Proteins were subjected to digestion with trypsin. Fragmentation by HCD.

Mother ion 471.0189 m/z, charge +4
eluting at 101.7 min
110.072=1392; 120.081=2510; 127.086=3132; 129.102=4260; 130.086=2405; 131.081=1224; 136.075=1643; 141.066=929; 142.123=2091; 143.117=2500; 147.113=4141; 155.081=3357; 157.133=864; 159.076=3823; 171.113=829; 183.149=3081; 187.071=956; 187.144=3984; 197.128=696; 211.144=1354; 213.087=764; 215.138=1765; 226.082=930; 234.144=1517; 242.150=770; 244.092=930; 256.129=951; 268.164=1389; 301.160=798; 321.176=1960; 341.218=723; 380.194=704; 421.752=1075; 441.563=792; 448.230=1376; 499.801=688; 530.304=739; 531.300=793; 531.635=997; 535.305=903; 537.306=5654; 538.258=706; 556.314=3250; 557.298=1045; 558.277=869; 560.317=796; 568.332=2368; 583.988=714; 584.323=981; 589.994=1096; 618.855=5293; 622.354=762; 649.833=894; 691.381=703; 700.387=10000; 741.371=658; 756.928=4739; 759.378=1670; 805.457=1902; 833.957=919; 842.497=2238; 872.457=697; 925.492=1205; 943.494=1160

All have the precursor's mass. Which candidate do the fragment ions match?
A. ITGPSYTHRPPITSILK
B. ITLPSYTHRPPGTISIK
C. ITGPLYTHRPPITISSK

ITGPLYTHRPPITISSK (C).

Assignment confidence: 0.99
Identified fragments:
m/z 110.072: Imm-H
m/z 127.086: int GP-CO
m/z 129.102: y1-H2O
m/z 130.086: y1-NH3
m/z 131.081: int TG-CO
m/z 136.075: Imm-Y
m/z 141.066: int TG-H2O
m/z 147.113: y1
m/z 155.081: int GP
m/z 159.076: int TG
m/z 183.149: int PL-CO
m/z 187.144: a2
m/z 197.128: b2-H2O
m/z 211.144: int PL
m/z 215.138: b2
m/z 234.144: y2
m/z 256.129: int TGP
m/z 268.164: int GPL
m/z 321.176: y3
m/z 421.752: y8++
m/z 499.801: y9++
m/z 535.305: y5
m/z 537.306: y14+++
m/z 556.314: y15+++
m/z 558.277: int YTHR
m/z 568.332: y10++
m/z 589.994: y16+++
m/z 618.855: y11++
m/z 691.381: y12-H2O++
m/z 700.387: y12++
m/z 756.928: y13++
m/z 805.457: y14++
m/z 842.497: y8